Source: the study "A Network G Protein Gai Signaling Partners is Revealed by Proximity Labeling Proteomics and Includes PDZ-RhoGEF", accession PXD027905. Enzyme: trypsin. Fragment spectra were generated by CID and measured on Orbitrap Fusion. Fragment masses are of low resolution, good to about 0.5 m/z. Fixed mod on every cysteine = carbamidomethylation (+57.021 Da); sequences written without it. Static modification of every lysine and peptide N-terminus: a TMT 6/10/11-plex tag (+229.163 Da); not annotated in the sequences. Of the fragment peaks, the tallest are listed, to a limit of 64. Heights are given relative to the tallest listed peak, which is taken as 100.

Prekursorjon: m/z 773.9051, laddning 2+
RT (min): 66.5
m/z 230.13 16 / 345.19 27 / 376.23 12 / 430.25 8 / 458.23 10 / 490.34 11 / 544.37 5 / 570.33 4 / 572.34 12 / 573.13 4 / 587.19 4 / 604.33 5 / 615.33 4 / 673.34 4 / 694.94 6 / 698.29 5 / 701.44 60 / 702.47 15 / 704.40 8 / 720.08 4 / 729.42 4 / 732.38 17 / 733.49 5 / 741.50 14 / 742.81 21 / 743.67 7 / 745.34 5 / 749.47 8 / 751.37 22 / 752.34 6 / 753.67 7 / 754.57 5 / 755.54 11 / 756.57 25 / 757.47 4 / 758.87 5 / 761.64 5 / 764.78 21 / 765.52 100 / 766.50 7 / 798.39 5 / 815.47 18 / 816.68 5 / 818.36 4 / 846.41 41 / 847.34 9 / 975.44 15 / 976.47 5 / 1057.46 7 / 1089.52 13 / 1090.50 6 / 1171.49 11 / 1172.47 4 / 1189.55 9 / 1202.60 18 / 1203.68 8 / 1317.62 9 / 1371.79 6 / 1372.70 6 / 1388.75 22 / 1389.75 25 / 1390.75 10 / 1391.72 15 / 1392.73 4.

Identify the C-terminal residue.
Lysine, symbol K.

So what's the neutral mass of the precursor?
1545.796 Da, obtained as 2 × (m/z − 1.00728).

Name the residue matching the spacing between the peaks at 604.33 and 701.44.
The spacing comes out at 97.11. That corresponds to proline (P), residue mass 97.05.

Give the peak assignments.
376.23 y1 +K | 490.34 y2 +N | 604.33 y3 +N | 701.44 y4 +P | 815.47 y5 +N | 975.44 y6 +C | 1089.52 y7 +N | 1202.60 y8 +L | 345.19 b1 +D | 458.23 b2 +L | 572.34 b3 +N | 732.38 b4 +C | 846.41 b5 +N | 1057.46 b7 +PN | 1171.49 b8 +N | 798.39 y5-NH3 | 430.25 a2 | 544.37 a3 | 704.40 a4 | 818.36 a5 | 764.78 precursor-H2O(2+) | 702.47 y4 M+1 | 733.49 b4 M+1 | 847.34 b5 M+1 | 976.47 y6 M+1 | 1090.50 y7 M+1 | 1172.47 b8 M+1 | 1203.68 y8 M+1

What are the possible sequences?
DLNCNPNNK (prob. 99%)

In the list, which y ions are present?
y1, y2, y3, y4, y5, y6, y7 and y8.

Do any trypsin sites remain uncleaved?
None present.

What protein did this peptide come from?
TBC1 domain family member 4 (TBC1D4, O60343), residues 1283 to 1291.

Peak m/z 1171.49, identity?
Peak m/z 1171.49 -> b8: the first 8 residues (DLNCNPNN), charge 1+.